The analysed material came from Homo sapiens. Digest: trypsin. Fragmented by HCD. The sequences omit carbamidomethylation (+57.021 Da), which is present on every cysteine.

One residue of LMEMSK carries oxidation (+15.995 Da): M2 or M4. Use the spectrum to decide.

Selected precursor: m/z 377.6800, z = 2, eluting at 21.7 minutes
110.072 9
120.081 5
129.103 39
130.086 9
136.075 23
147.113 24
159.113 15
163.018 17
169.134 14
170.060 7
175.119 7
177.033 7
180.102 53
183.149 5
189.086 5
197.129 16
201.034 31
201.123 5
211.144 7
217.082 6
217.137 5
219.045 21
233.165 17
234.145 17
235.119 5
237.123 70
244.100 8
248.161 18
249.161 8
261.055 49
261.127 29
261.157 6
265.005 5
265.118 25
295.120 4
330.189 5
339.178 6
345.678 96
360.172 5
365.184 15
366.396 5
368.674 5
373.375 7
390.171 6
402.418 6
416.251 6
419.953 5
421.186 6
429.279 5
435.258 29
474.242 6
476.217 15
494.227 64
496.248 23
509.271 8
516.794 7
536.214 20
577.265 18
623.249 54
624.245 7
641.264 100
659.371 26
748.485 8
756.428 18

b2+ at 261.127, y3+ at 365.184 and y4+ at 494.227: consistent with M2, not with M4. It is on M2, making the peptide LM[Oxidation]EMSK.

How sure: very likely, 90%
Explained peaks: 641.264: y5+; 345.678: prec-CH4SO++; 494.227: y4+; 623.249: y5-H2O+; 129.103: y1-H2O+; 261.127: b2+; 147.113: y1+; 577.265: y5-CH4SO+; 234.145: y2+; 197.129: b2-CH4SO+; 365.184: y3+; 476.217: y4-H2O+; 130.086: y1-NH3+; 390.171: b3+; 368.674: prec-H2O++